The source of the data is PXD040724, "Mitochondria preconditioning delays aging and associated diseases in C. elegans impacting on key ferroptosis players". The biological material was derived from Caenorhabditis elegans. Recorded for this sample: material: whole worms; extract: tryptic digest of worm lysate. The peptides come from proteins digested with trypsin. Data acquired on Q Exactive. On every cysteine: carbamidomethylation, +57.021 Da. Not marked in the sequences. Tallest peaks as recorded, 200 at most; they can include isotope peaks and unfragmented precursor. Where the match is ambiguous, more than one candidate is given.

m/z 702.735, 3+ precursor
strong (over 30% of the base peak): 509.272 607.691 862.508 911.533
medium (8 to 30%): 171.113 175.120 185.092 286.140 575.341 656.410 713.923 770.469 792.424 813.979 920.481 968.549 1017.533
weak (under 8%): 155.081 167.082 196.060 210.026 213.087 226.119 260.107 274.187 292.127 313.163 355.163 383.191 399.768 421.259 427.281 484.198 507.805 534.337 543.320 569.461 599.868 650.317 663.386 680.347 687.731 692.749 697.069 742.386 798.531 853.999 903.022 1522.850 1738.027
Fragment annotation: 171.113 (b2), 175.120 (y1), 286.140 (b3), 383.191 (b4), 399.768 (y7^2+), 427.281 (y3-NH3), 507.805 (y9^2+), 599.868 (y11^2+), 607.691 (y17^3+), 656.410 (y12^2+), 713.923 (y13^2+), 770.469 (y14^2+), 798.531 (y7), 813.979 (y15^2+), 853.999 (y16-NH3^2+), 862.508 (y16^2+), 968.549 (y18^2+)
Best hit: GIDPPSLDLLASEGILALRR (confident)
Mods: none; Monoisotopic mass: 2105.1845 Da; Matched intensity: 52%; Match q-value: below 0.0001; Source protein: T-complex protein 1 subunit zeta (cct-6, P46550); Residues: 300-319; Observed mass: 2105.183 Da